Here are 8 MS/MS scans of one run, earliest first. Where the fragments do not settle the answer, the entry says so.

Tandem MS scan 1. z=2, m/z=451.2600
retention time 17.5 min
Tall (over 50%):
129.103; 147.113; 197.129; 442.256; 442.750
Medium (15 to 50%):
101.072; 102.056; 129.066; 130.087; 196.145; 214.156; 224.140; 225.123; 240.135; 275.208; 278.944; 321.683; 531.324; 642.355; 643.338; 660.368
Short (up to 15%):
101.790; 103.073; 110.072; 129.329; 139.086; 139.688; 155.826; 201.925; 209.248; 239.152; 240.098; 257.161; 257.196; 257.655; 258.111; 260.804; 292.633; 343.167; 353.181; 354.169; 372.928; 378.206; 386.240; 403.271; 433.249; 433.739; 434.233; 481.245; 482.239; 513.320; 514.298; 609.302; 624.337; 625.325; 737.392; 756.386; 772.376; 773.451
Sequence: QIEQQKK
Certainty: high
Elemental formula: C38H68N12O13 | Monoisotopic mass: 900.5029 Da | Bond coverage: 6 of 6
Marked peaks:
- 129.10: y1-H2O
- 442.26: precursor-H2O²⁺
- 442.75: precursor-NH3²⁺
- 147.11: y1
- 660.37: y5
- 214.16: a2
- 130.09: y1-NH3
- 642.36: y5-H2O
- 102.06: immonium E
- 101.07: a1
- 275.21: y2
- 643.34: y5-NH3
- 225.12: b2-NH3
- 224.14: b2-H2O
- 321.68: y5-H2O²⁺
- 531.32: y4
- 737.39: b6-H2O
- 240.10: internal-EQ-H2O
- 481.25: b4-H2O
- 403.27: y3
- 514.30: y4-NH3
- 609.30: b5-H2O
- 353.18: b3-H2O
- 386.24: y3-NH3
- 378.21: b6²⁺
- 257.20: y2-H2O
- 354.17: b3-NH3
- 257.16: internal-QK
- 258.11: internal-EQ
- 773.45: y6
- 257.66: y4-NH3²⁺

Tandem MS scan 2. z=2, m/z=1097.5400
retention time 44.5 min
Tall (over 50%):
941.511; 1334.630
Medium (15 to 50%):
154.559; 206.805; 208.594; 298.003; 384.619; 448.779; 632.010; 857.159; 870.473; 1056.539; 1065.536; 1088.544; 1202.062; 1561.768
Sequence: EVEKM[+15.9949]GAVFMDAPVSGGVGAAR
Certainty: low
Marked peaks:
- 941.51: y11
- 1056.54: y12
- 1561.77: y17
- 870.47: y10
- 1065.54: precursor-CH4SO²⁺

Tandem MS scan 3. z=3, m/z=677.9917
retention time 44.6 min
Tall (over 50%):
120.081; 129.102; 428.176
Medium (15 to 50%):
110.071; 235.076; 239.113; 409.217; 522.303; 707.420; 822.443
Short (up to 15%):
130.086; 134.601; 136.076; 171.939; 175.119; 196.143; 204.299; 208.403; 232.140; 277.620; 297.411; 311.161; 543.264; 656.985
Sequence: SM[+15.9949]IKEVDEDFDGKLSFR
Certainty: fairly high
Elemental formula: C88H138N22O31S | Monoisotopic mass: 2030.9619 Da | Bond coverage: 6 of 16 | Protein match: EF-hand domain-containing protein D1 (EFHD1, Q9BUP0) | Protein positions: 133-149
Marked peaks:
- 120.08: immonium F
- 522.30: y4
- 235.08: b2
- 707.42: y6
- 822.44: y7
- 409.22: y3
- 175.12: y1

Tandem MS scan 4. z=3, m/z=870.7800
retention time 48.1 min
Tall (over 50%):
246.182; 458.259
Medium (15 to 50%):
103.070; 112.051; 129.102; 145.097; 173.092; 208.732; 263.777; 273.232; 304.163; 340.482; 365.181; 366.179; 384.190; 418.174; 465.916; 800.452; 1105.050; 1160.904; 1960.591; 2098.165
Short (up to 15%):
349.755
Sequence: TAGTAPSGAHTEPWTFVVVKDPDVK
Certainty: low
Marked peaks:
- 458.26: y4
- 246.18: y2
- 800.45: y7
- 129.10: y1-H2O
- 1105.05: y20²⁺
- 145.10: a2
- 173.09: b2
- 384.19: b5-H2O

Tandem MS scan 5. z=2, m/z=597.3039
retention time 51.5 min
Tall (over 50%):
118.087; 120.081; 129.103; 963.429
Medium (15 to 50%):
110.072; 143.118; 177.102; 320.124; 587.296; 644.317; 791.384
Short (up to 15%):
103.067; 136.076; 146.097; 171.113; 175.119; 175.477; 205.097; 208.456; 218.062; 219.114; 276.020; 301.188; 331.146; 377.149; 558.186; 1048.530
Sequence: KC[+57.0215]GLQGFDGIV
Certainty: high
Elemental formula: C52H84N14O16S | Monoisotopic mass: 1192.5910 Da | Bond coverage: 5 of 10 | Protein match: Ketohexokinase (KHK, P50053) | Protein positions: 288-298
Marked peaks:
- 120.08: immonium F
- 963.43: b9
- 118.09: y1
- 143.12: internal-GL-CO
- 791.38: b7
- 177.10: internal-GF-CO
- 320.12: internal-GFD
- 644.32: b6
- 587.30: b5
- 171.11: internal-GL
- 205.10: internal-GF

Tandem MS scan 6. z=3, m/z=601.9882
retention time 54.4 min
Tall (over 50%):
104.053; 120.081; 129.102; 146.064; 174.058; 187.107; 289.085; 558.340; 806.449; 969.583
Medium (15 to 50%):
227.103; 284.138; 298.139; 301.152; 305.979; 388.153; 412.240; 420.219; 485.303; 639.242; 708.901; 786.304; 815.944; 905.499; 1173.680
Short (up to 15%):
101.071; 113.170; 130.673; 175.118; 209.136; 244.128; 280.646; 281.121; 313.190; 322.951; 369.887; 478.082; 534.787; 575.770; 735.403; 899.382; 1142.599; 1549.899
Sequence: [+42.0106]-MDVSGVGFPSKVPWKK
Certainty: fairly high
Elemental formula: C84H130N20O22S | Monoisotopic mass: 1802.9389 Da | Bond coverage: 6 of 15 | Protein match: Kynurenine formamidase (AFMID, Q63HM1) | Protein positions: 2-17
Marked peaks:
- 129.10: y1-H2O
- 558.34: y4
- 969.58: y8
- 174.06: b1
- 146.06: a1
- 120.08: immonium F
- 187.11: internal-VS
- 104.05: immonium M
- 289.09: b2
- 485.30: y8²⁺
- 708.90: y13²⁺
- 388.15: b3
- 284.14: internal-PW
- 301.15: internal-SGVG
- 1173.68: y10
- 815.94: y15²⁺
- 244.13: internal-VSG

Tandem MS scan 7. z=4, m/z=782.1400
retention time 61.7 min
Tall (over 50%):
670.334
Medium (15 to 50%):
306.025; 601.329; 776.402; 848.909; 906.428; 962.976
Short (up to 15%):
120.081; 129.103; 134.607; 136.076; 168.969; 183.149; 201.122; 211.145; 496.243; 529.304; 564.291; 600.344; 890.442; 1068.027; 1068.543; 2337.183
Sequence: RLDDYLNTPLLDEIDPDSAEEPPVSRR
Certainty: fairly high
Elemental formula: C134H213N37O49 | Monoisotopic mass: 3124.5313 Da | Bond coverage: 8 of 26 | Protein match: Chloride intracellular channel protein 2 (CLIC2, O15247) | Protein positions: 145-171
Marked peaks:
- 670.33: y12²⁺
- 906.43: y16²⁺
- 962.98: y17²⁺
- 848.91: y15²⁺
- 776.40: b6
- 183.15: internal-PL-CO
- 564.29: y10²⁺
- 1068.03: y19²⁺
- 890.44: b7
- 136.08: immonium Y
- 496.24: b8²⁺
- 211.15: internal-PL

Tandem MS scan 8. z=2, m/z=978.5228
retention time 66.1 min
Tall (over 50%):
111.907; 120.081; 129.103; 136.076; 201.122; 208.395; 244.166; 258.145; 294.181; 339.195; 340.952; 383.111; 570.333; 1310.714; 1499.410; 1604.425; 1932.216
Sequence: SLGLQM[+15.9949]PVVVQSMYIFK
Certainty: fairly high
Elemental formula: C90H146N20O24S2 | Monoisotopic mass: 1955.0260 Da | Bond coverage: 5 of 16 | Protein match: Phytanoyl-CoA dioxygenase domain-containing protein 1 (PHYHD1, Q5SRE7) | Protein positions: 129-145
Marked peaks:
- 1310.71: y11
- 258.15: b3
- 201.12: b2
- 294.18: y2
- 136.08: immonium Y
- 120.08: immonium F
- 129.10: y1-H2O
- 570.33: y4

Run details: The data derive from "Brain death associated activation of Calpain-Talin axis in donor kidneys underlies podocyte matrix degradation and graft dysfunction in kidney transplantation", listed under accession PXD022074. Source species: Homo sapiens. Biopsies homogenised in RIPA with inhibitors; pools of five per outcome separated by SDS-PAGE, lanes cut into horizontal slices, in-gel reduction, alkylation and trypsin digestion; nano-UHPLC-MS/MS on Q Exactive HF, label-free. Experimental condition: run type: fraction series; material: kidney cortex biopsy, pooled; fraction: gel slice 17. The peptides come from proteins digested with trypsin. MS used: Q Exactive HF.